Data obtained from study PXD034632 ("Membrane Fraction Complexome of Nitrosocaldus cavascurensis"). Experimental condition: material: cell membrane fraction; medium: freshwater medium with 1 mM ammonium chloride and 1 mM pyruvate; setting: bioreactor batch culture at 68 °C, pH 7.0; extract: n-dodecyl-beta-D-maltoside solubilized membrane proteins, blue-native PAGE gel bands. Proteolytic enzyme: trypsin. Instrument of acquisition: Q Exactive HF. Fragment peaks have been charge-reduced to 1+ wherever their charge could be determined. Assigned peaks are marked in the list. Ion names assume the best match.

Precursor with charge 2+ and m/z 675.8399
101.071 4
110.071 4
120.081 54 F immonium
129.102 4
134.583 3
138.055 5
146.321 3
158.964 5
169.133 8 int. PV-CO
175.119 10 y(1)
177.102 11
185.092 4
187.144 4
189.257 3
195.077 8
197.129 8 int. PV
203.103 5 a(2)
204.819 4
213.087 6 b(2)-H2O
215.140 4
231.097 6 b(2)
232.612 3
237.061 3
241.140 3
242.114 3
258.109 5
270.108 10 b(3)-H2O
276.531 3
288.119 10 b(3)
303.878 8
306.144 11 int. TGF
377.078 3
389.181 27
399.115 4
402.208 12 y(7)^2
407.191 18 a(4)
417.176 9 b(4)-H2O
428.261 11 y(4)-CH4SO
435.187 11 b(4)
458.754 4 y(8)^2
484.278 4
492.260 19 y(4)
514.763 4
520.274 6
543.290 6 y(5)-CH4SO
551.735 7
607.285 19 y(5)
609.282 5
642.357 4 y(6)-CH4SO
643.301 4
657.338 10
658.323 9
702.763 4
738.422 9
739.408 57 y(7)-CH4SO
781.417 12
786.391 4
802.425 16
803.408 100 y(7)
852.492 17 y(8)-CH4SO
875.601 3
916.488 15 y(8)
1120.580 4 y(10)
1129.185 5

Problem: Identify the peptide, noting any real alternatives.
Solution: ETGFLPVN[Deamidated]AM[Oxidation]VR (high, 99%)

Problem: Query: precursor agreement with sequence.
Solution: We calculate m/z 675.8397, so the error is +0.2 ppm.

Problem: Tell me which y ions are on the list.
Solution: y1, y4, y5, y7, y8 and y10.